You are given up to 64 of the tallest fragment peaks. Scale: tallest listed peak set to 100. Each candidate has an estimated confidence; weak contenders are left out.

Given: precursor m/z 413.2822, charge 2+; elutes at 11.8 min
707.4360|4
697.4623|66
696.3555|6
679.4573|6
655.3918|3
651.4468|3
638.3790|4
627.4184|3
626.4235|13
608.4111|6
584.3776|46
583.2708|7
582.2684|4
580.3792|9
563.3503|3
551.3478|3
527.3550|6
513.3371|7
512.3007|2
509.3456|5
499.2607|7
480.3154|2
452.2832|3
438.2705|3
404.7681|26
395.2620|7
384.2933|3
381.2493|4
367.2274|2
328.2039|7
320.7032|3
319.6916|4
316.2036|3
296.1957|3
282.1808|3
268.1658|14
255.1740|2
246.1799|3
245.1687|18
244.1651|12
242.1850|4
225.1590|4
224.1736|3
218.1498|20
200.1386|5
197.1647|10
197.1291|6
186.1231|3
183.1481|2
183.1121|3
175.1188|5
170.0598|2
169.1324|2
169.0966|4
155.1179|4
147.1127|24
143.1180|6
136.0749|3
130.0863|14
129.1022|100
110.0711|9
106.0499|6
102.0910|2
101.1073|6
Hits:
* KAVLPAVK, probability 99%
Modifications: none
Precursor mass error: +1.8 ppm
Observed mass: 824.550 Da
Peak annotations: 147.1127 is y1 | 246.1799 is y2 | 527.3550 is y5 | 626.4235 is y6 | 697.4623 is y7 | 200.1386 is b2 | 509.3456 is b5 | 255.1740 is b5++ | 580.3792 is b6 | 679.4573 is b7 | 129.1022 is y1-H2O | 130.0863 is y1-NH3 | 183.1121 is b2-NH3 | 282.1808 is b3-NH3 | 395.2620 is b4-NH3 | 563.3503 is b6-NH3 | 101.1073 is a1 | 404.7681 is precursor-NH3++ | 268.1658 is internal PAV | 381.2493 is internal AVLP

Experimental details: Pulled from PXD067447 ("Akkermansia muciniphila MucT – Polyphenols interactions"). The sample was taken from Akkermansia muciniphila ATCC BAA-835. Recorded for this sample: strain: MucT (ATCC BAA-835); material: cells; medium: basal medium; treatment: vehicle control; time: 21 h. The peptides come from proteins digested with trypsin. The mass spectrometer used was Orbitrap Exploris 480, with HCD as the fragmentation method.